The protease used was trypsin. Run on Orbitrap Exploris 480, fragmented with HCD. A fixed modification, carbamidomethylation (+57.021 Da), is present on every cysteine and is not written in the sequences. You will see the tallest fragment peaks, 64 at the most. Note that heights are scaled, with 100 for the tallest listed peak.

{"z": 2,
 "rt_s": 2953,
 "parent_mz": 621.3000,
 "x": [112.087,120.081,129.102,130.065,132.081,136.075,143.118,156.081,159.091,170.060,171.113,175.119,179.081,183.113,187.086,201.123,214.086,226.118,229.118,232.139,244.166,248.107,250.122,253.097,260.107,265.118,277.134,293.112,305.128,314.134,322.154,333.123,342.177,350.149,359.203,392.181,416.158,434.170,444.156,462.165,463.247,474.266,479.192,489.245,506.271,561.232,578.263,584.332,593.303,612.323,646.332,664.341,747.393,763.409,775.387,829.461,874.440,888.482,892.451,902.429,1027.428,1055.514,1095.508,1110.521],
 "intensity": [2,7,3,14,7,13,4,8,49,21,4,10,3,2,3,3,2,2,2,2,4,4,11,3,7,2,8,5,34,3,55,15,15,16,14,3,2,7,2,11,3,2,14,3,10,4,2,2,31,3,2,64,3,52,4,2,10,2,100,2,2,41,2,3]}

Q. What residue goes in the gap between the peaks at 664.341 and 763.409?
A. Gap 99.068: valine (V), residue mass 99.068.

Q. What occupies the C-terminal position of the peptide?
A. That is arginine (R).

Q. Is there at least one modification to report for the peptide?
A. Modifications to report: none.

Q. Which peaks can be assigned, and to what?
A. 112.087 Imm-R-NH3 | 120.081 Imm-F | 136.075 Imm-Y | 143.118 int(VA-CO) | 159.091 Imm-W | 171.113 int(VA) | 175.119 y1 | 201.123 int(EV-CO) | 229.118 int(EV) | 265.118 int(YE-CO) | 293.112 int(YE) | 322.154 a2 | 342.177 y3-NH3 | 350.149 b2 | 359.203 y3 | 392.181 int(YEV) | 479.192 b3 | 489.245 y4-NH3 | 506.271 y4 | 578.263 b4 | 593.303 y5 | 646.332 y6-H2O | 664.341 y6 | 763.409 y7 | 874.440 y8-H2O | 892.451 y8 | 1055.514 y9

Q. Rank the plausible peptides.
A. WYEVASFPSR, probability 99%

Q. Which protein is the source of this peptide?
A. (rape) hypothetical protein (DARMORV10_C03P14580.1, A0A816I396, Brassica napus), residues 23 to 32.

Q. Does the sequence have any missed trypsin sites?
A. Missed cleavages: none.